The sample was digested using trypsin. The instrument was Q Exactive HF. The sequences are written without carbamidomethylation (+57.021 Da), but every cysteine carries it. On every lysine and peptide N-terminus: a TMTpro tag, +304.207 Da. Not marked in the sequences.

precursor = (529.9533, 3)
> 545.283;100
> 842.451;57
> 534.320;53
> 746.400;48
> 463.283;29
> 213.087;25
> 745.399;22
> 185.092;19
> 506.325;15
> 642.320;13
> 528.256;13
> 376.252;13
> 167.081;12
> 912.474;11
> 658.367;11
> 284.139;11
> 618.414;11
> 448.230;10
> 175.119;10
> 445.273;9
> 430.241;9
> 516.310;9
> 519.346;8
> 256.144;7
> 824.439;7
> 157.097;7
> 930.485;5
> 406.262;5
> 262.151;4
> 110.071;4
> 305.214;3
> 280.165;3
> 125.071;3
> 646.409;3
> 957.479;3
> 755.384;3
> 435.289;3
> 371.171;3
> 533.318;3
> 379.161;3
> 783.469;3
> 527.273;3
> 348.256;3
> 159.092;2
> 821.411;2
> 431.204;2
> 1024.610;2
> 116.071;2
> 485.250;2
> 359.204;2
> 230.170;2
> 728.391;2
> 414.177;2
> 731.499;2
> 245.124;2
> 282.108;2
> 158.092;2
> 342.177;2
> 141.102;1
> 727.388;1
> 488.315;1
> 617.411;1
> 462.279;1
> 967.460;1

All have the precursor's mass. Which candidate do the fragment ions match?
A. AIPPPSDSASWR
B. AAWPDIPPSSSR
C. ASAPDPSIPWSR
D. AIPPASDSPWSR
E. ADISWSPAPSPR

C: ASAPDPSIPWSR. b and y ions that find a matching peak: 3 for A, 3 for B, 13 for C, 5 for D and 3 for E.

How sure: 99%
Assigned peaks:
internal PS-CO	157.097
y1-NH3	158.092
immonium W	159.092
internal PS-H2O	167.081
y1	175.119
internal PS	185.092
internal PD	213.087
y2-NH3	245.124
internal PW-CO	256.144
y2	262.151
internal PW	284.139
cleaved tag	305.214
a1	348.256
internal PWS	371.171
b1	376.252
y3-NH3	431.204
a2	435.289
b2-H2O	445.273
y3	448.230
b2	463.283
a3	506.325
b3-H2O	516.310
y4-H2O	527.273
y4-NH3	528.256
b3	534.320
y4	545.283
y5	658.367
y6-H2O	727.388
b5-H2O	728.391
y6	745.399
b5	746.400
y7-H2O	824.439
y7	842.451
b7-H2O	912.474
b7	930.485
y8	957.479